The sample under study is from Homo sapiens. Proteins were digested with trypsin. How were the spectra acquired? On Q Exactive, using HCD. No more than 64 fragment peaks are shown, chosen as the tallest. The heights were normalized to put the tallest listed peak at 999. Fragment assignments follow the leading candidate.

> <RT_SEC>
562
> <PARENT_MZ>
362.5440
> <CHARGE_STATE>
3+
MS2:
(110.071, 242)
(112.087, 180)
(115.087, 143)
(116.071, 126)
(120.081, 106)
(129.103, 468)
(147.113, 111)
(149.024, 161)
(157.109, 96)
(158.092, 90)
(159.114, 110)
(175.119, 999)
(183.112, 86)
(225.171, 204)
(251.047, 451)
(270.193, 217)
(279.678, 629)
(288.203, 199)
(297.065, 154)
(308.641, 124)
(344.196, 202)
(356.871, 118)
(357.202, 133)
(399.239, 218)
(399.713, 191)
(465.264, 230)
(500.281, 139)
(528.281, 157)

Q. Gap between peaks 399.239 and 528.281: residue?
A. The gap comes to 129.042. The residue that fits is glutamate (E), residue mass 129.043.

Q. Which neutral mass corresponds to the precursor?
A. The m/z less the proton mass (1.00728), all multiplied by 3, is 1084.610 Da.

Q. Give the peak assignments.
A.
| m/z | ion |
|---|---|
| 112.087 | immonium R-NH3 |
| 157.109 | y1-H2O |
| 158.092 | y1-NH3 |
| 175.119 | y1 |
| 270.193 | b2 |
| 279.678 | y4(2+) |
| 288.203 | y2 |
| 344.196 | y5(2+) |
| 356.871 | prec-NH3(3+) |
| 357.202 | prec-NH3(3+) M+1 |
| 399.239 | b3 |
| 399.713 | b6(2+) |
| 465.264 | y7(2+) |
| 500.281 | a4 |
| 528.281 | b4 |

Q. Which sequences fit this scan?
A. RLEENRLR (99%)

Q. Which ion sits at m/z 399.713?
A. At m/z 399.713 the ion is b6(2+), which denotes the first 6 residues (RLEENR), charge 2+.

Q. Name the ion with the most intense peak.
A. Peak at m/z 175.119, assigned y1: the last residue (R), charge 1+.